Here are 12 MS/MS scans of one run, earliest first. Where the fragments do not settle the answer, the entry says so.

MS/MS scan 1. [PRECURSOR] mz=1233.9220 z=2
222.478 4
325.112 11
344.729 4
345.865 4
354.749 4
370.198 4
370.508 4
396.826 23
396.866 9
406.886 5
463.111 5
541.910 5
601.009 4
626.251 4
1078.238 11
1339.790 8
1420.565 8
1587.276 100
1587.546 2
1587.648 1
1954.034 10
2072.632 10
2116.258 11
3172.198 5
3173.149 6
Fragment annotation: no assignments
Call: unassigned

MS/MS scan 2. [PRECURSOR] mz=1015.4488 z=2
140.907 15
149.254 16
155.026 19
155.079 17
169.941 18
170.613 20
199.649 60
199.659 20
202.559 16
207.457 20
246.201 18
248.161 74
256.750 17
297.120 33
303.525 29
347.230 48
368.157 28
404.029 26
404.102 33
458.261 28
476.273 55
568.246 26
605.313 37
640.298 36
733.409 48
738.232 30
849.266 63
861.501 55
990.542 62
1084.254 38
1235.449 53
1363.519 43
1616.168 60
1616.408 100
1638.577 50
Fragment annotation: no assignments
Call: none found

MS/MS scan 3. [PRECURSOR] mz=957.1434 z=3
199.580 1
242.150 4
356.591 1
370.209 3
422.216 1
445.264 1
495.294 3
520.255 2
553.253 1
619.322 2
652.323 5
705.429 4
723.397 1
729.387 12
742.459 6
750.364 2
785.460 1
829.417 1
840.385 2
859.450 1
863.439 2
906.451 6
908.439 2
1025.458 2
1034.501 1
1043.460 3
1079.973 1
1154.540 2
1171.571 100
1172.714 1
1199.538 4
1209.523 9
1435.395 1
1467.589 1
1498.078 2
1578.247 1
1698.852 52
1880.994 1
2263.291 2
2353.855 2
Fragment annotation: no assignments
Call: no reliable match

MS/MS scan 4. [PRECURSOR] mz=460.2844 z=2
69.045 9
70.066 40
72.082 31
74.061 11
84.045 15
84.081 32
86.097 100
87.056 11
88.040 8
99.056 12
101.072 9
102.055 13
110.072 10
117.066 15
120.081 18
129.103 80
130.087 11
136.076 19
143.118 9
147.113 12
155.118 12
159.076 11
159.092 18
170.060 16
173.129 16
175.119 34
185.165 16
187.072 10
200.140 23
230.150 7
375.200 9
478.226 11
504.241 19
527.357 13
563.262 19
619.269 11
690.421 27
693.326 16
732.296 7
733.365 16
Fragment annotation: imm L/I at 86.097, y1-H2O at 129.103, imm P at 70.066, imm K-NH3 at 84.081, imm V at 72.082, y6 at 690.421, imm Y at 136.076, y5 at 527.357, y1 at 147.113, y1-NH3 at 130.087, a1 at 74.061, b3-H2O at 375.200, b2 at 230.150
Call: TKYPLAVK
Confidence: weak, 60%
Close rivals: -

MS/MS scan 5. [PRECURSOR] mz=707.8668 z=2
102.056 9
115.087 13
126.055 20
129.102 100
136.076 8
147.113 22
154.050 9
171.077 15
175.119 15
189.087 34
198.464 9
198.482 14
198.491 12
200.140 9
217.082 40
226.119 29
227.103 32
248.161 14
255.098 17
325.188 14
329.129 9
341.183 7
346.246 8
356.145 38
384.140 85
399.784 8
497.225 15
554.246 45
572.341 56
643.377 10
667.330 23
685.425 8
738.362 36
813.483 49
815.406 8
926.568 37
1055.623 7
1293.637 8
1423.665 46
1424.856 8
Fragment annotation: no assignments
Call: no peptide assigned

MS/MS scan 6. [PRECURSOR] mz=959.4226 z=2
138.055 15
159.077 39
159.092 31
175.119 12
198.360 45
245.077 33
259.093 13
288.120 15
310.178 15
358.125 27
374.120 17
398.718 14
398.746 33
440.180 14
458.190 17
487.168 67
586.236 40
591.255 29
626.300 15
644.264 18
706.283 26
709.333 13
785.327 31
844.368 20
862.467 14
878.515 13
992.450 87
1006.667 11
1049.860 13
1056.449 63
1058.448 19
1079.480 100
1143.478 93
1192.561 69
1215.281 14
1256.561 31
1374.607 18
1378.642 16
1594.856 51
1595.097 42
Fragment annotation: no assignments
Call: no peptide assigned

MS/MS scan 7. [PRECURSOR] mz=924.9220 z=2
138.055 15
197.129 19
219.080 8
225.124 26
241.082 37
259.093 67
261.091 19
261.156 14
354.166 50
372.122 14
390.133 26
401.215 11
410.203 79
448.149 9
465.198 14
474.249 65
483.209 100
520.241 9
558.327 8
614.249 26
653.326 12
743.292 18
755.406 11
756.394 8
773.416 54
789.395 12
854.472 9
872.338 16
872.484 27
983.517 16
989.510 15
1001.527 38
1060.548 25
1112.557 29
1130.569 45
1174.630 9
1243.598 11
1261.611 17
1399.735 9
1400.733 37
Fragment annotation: b10 at 1130.569, b10-H2O at 1112.557, y2 at 261.156
Call: EVLLTNNTNMNDDNNK
Confidence: very weak, 25%
Close rivals: -

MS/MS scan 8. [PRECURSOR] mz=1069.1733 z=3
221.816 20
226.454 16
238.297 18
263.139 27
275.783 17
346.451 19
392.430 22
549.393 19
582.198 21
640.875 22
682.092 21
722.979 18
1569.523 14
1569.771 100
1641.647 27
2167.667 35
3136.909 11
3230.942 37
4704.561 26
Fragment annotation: no assignments
Call: not identified

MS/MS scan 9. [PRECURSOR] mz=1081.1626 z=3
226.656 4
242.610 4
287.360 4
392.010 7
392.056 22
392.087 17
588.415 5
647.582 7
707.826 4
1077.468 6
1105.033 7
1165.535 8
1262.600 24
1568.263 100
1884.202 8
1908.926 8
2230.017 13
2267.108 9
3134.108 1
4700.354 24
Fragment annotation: y11 at 1262.600, y10 at 1165.535, y17 at 1908.926
Call: ADIDDDFDLELAM[Oxidation]ITGVEPGSDEVNEFIR
Confidence: weak, 60%
Close rivals: -

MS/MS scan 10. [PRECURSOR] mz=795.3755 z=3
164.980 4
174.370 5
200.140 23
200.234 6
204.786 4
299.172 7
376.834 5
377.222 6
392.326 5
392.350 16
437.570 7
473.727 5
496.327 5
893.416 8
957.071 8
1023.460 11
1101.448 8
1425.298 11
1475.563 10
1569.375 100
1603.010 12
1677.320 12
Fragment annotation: a2 at 200.140, y9 at 1023.460, b3 at 299.172, y3 at 377.222
Call: NIAETFEDLSQLMNNASEMVK
Confidence: weak, 60%
Close rivals: -

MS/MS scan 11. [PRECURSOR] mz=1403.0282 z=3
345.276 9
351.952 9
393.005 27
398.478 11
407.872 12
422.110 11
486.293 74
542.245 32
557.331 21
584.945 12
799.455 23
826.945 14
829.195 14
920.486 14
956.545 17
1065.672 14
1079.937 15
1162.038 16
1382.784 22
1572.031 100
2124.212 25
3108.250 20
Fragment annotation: no assignments
Call: unidentified

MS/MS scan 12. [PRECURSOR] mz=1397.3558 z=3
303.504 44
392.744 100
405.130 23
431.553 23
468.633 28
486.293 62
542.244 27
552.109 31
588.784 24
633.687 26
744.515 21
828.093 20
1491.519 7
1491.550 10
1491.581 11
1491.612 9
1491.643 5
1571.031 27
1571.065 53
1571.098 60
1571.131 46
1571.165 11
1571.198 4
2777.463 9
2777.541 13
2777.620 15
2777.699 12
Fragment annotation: no assignments
Call: unidentified

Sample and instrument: The material is from Schistosoma mansoni. Sample details: material: esophageal fragment; time: adult, 45 days after mouse infection. Digestion: trypsin.